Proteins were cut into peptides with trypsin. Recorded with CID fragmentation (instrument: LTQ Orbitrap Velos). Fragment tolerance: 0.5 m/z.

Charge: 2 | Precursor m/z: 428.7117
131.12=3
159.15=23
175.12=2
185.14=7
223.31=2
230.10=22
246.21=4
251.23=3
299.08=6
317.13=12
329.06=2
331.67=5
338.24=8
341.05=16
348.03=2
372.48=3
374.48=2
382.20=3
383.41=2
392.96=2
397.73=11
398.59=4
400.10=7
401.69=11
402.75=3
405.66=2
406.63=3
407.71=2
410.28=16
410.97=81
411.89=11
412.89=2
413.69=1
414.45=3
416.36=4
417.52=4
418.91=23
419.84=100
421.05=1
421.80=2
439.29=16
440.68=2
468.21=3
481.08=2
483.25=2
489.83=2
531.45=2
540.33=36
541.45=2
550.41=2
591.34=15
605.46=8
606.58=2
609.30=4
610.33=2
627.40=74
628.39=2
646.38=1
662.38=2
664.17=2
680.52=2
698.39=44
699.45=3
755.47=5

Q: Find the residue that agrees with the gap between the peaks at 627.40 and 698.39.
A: Gap of 70.99 observed, consistent with residue mass 71.04 for alanine (A).

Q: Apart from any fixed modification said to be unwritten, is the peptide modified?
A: No, none to report.

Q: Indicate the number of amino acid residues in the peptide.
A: Peptide length = 8 residues.

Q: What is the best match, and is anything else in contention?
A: TGASTTYR (prob. 99%)

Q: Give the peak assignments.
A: 175.12 (y1); 338.24 (y2); 439.29 (y3); 540.33 (y4); 627.40 (y5); 698.39 (y6); 755.47 (y7); 159.15 (b2); 230.10 (b3); 317.13 (b4); 609.30 (y5-H2O); 131.12 (a2); 419.84 (prec-H2O²⁺); 541.45 (y4 iso1); 628.39 (y5 iso1); 699.45 (y6 iso1)

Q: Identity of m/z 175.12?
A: Identity of m/z 175.12: y1 - the last residue (R), charge 1+.